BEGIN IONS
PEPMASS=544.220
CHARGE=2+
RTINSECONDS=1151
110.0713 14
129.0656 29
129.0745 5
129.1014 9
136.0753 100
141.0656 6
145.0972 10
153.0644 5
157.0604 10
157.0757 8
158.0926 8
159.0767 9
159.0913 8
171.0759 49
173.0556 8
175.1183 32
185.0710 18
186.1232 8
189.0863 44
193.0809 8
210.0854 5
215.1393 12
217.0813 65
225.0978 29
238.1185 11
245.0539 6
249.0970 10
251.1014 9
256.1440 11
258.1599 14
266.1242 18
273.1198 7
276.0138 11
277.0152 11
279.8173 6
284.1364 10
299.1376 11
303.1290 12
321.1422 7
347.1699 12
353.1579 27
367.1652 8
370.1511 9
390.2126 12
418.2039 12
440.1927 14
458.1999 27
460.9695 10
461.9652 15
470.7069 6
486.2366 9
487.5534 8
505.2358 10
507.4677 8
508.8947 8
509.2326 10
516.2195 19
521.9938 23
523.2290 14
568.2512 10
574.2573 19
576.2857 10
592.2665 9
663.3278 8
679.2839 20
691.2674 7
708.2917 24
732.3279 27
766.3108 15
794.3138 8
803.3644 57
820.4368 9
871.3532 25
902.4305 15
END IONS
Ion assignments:
- y2, 193.0809
- y3, 321.1422
- y4, 458.1999
- y5^2, 273.1198
- y6, 708.2917
- y7, 871.3532
- b2, 217.0813
- y3-H2O, 303.1290
- y4-H2O, 440.1927
- y6-NH3, 691.2674
- a2, 189.0863
- internal SHQ, 353.1579
- internal YSHQ, 516.2195
- immonium H, 110.0713
- immonium Y, 136.0753
Proposed sequence: TDYYSHQSS (secure, 99%)
Molecular formula: C46H62N12O19; Theoretical neutral mass: 1086.4254 Da; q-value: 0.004; Neutral mass: 1086.425 Da; Cleavage: one end was not made by the enzyme; Stretches of unproven order: T1-D2

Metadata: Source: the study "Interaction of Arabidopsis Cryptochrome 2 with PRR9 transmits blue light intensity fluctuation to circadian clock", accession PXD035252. The sample was obtained from Arabidopsis thaliana. The enzyme used for digestion was trypsin. The peptide ions were fragmented by HCD; the mass spectrometer was Orbitrap Fusion Lumos.